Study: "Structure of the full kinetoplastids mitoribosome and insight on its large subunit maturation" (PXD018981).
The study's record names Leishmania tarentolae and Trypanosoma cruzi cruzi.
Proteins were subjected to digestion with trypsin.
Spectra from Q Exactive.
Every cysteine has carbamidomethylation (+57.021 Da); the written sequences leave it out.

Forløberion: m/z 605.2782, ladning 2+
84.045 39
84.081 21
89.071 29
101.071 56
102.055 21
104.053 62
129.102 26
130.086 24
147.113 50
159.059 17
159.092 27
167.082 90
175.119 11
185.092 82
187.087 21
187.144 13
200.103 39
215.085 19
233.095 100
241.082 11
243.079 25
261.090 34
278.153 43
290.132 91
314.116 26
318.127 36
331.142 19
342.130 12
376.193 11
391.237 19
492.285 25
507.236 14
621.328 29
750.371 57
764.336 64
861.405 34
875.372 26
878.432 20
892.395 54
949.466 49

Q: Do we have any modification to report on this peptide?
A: No modification to report.

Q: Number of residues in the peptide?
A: 10 residues.

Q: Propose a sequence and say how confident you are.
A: EMAQEETLMK
Assignment confidence: confident
Other possibilities: none

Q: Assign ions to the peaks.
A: 147.113 y1 | 278.153 y2 | 391.237 y3 | 492.285 y4 | 621.328 y5 | 750.371 y6 | 878.432 y7 | 949.466 y8 | 261.090 b2 | 129.102 y1-H2O | 130.086 y1-NH3 | 861.405 y7-NH3 | 243.079 b2-H2O | 314.116 b3-H2O | 102.055 a1 | 233.095 a2 | 200.103 int. AQ | 331.142 int. MAQ | 84.045 Imm-E-H2O | 84.081 Imm-K-NH3 | 101.071 Imm-Q | 104.053 Imm-M
Probably mixed in: MWQGAEMSNR (2+, m/z 605.26): 175.119 y1 | 318.127 b2 | 376.193 y3 | 507.236 y4 | 764.336 y7 | 892.395 y8